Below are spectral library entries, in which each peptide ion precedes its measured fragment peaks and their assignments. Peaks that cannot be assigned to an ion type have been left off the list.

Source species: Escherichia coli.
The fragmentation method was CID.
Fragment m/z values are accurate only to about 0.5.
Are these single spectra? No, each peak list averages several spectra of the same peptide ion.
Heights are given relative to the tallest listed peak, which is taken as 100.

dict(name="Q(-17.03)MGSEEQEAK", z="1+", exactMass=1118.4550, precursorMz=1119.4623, peaks={902.10: (100, "b8"), 1101.30: (36, "precursor-H2O"), 903.10: (34, "b8 iso1"), 604.20: (29, "y5"), 498.10: (29, "b5-H2O"), 627.20: (23, "b6-H2O"), 645.00: (21, "b6"), 884.10: (20, "b8-H2O"), 475.20: (19, "y4"), 877.20: (16, "y8"), 586.20: (12, "y5-H2O"), 516.10: (11, "b5"), 755.20: (9, "b7-H2O"), 386.90: (9, "b4"), 605.20: (8, "y5 iso1"), 878.20: (6, "y8 iso1"), 517.10: (5, "b5 iso1"), 756.10: (4, "b7-H2O iso1")})
Confidence: near certain

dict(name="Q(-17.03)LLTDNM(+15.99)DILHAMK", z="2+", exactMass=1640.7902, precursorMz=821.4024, peaks={653.00: (100, "y11²⁺"), 599.30: (63, "y5"), 544.90: (55, "y9²⁺"), 486.20: (50, "y4"), 709.50: (48, "y12²⁺"), 712.40: (48, "y6"), 1088.40: (33, "y9"), 1293.30: (31, "b11"), 349.20: (25, "y3"), 1495.40: (24, "b13"), 1203.40: (24, "y10"), 1364.40: (23, "b12"), 1089.40: (23, "y9 iso1"), 1043.20: (22, "b9"), 602.30: (20, "y10²⁺"), 439.20: (19, "b4"), 713.50: (19, "y6 iso1"), 1294.40: (19, "b11 iso1"), 1204.40: (19, "y10 iso1"), 1496.40: (18, "b13 iso1"), 974.40: (16, "y8"), 600.30: (15, "y5 iso1"), 668.30: (13, "b6"), 1365.40: (13, "b12 iso1"), 1139.50: (13, "b10-NH3"), 913.20: (13, "b8-NH3"), 930.30: (12, "b8"), 278.20: (12, "y2"), 487.20: (11, "y4 iso1"), 1140.40: (10, "b10-NH3 iso1"), 468.20: (10, "y4-H2O")})
Confidence: near certain

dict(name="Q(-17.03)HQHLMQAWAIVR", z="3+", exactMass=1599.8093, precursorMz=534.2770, peaks={443.80: (100, "b7²⁺"), 458.30: (79, "y4"), 644.40: (58, "y5"), 479.40: (45, "b8²⁺"), 715.40: (39, "y6"), 608.00: (34, "b10²⁺"), 957.40: (34, "b8"), 572.40: (29, "b9²⁺"), 387.30: (28, "y3"), 758.30: (26, "b6"), 645.40: (25, "y5 iso1"), 459.30: (22, "y4 iso1"), 627.30: (19, "b5"), 716.50: (16, "y6 iso1"), 958.50: (15, "b8 iso1"), 843.50: (14, "y7"), 759.30: (10, "b6 iso1"), 886.50: (10, "b7"), 379.80: (10, "b6²⁺"), 628.30: (8, "b5 iso1"), 274.30: (6, "y2")})
Confidence: near certain

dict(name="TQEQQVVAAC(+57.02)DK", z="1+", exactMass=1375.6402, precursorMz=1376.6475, peaks={663.30: (100, "y6"), 564.40: (92, "y5"), 762.40: (50, "y7"), 1147.70: (40, "y10"), 795.50: (35, "b7-H2O"), 937.40: (34, "b9-H2O"), 955.50: (30, "b9"), 1018.40: (24, "y9"), 890.60: (23, "y8"), 813.50: (19, "b7"), 714.50: (14, "b6"), 487.30: (11, "b4")})
Confidence: near certain

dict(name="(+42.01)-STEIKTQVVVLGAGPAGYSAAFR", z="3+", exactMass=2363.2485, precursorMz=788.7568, peaks={713.10: (100, "b14²⁺"), 939.50: (94, "y9"), 996.50: (55, "y10"), 940.50: (48, "y9 iso1"), 684.40: (44, "b6-H2O"), 685.10: (42, "b13²⁺"), 997.50: (29, "y10 iso1"), 771.50: (25, "y7"), 714.50: (20, "y6"), 470.50: (19, "y9²⁺"), 1124.60: (17, "y12"), 1022.20: (15, "b21²⁺"), 551.30: (12, "y5"), 772.50: (10, "y7 iso1"), 464.40: (10, "y4"), 621.00: (10, "b11²⁺"), 562.70: (10, "y12²⁺"), 1125.60: (10, "y12 iso1"), 393.20: (7, "y3"), 322.30: (7, "y2"), 619.30: (6, "y13²⁺"), 498.90: (5, "y10²⁺"), 640.60: (5, "b12-H2O²⁺"), 715.50: (5, "y6 iso1"), 552.40: (4, "y5 iso1")})
Confidence: near certain